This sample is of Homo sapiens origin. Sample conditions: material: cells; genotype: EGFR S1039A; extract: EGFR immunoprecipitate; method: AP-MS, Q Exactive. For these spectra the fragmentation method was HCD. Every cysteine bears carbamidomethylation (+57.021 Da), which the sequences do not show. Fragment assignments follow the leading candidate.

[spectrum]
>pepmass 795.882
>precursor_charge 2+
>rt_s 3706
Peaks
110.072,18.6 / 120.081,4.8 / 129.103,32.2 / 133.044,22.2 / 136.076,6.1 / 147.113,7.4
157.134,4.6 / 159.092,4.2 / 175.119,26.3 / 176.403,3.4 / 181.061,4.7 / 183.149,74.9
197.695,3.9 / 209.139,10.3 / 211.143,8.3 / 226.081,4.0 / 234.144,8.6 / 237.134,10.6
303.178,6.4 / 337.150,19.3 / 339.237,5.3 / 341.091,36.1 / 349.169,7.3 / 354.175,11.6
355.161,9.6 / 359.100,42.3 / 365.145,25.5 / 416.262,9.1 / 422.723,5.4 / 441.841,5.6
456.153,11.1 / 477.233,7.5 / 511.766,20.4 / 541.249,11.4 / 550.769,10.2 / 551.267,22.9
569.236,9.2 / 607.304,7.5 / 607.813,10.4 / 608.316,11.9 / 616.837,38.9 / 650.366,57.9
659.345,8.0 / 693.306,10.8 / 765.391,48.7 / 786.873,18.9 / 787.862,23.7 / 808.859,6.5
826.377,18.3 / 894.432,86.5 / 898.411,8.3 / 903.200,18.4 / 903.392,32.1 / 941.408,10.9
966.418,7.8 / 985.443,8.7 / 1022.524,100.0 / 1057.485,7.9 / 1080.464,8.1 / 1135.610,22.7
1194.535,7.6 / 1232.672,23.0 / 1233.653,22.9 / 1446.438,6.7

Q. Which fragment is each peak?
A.
120.081	Imm-F
133.044	Imm-C(cam)
175.119	y1
181.061	b2-H2O
183.149	int. PI-CO
211.143	int. PI
303.178	y2
339.237	int. PIK
341.091	b3-H2O
349.169	b6²⁺
359.100	b3
416.262	y3
456.153	b4
511.766	y8²⁺
569.236	b5
608.316	y10-NH3²⁺
616.837	y10²⁺
650.366	y5
765.391	y6
786.873	parent-H2O²⁺
826.377	b7
894.432	y7
941.408	b8
1022.524	y8
1135.610	y9
1232.672	y10

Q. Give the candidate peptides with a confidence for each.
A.
  (pyro)-QSCPIKEDSFLQR (very strong)

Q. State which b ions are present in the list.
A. b3, b4, b5, b6, b7 and b8.

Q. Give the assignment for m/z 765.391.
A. The signal at m/z 765.391 corresponds to y6, namely the last 6 residues (DSFLQR), charge 1+.